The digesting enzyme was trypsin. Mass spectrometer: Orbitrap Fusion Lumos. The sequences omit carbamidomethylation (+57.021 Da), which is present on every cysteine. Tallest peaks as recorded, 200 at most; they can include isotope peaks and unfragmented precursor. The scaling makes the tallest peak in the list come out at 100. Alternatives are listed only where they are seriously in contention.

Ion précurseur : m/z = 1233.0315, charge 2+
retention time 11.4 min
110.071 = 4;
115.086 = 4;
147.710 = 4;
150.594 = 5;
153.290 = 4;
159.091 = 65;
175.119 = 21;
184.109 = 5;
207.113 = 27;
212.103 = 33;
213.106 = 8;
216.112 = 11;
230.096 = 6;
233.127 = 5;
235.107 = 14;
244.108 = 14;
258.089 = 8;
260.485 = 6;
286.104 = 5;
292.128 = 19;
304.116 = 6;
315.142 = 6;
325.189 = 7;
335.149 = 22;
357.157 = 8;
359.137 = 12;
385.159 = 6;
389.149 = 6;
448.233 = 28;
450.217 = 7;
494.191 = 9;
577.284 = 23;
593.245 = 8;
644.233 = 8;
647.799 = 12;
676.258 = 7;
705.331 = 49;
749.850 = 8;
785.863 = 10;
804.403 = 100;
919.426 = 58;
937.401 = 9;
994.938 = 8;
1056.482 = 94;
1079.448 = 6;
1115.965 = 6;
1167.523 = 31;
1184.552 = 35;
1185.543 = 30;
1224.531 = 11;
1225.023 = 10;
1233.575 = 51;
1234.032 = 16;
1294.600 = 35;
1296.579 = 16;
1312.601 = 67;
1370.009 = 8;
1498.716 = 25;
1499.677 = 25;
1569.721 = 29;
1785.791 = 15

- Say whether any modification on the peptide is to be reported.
  No, none to report.

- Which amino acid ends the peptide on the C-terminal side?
  Arginine, R.

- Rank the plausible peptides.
  1. SFGWDSSEAWQQHDVQELCR, probability 99%

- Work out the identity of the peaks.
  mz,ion
110.071,imm H
159.091,imm W
175.119,y(1)
207.113,a(2)
216.112,int. GW-CO
235.107,b(2)
244.108,int. GW
286.104,int. SSE-H2O
292.128,b(3)
304.116,int. SSE
315.142,int. WQ
335.149,y(2)
359.137,int. GWD
448.233,y(3)
577.284,y(4)
647.799,y(10)-H2O(2+)
705.331,y(5)
749.850,y(11)(2+)
804.403,y(6)
919.426,y(7)
1056.482,y(8)
1167.523,y(9)-NH3
1184.552,y(9)
1224.531,prec-NH3(2+)
1225.023,prec-NH3(2+) isotope
1294.600,y(10)-H2O
1312.601,y(10)
1569.721,y(12)
1785.791,y(14)

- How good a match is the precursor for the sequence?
  Theoretical m/z 1233.0324; mass error -0.7 ppm.

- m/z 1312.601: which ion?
  The signal at m/z 1312.601 corresponds to y(10), namely the last 10 residues (QQHDVQELCR), charge 1+.

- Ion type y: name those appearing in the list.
  y1, y2, y3, y4, y5, y6, y7, y8, y9, y10, y11, y12 and y14.

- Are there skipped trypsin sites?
  Zero missed sites.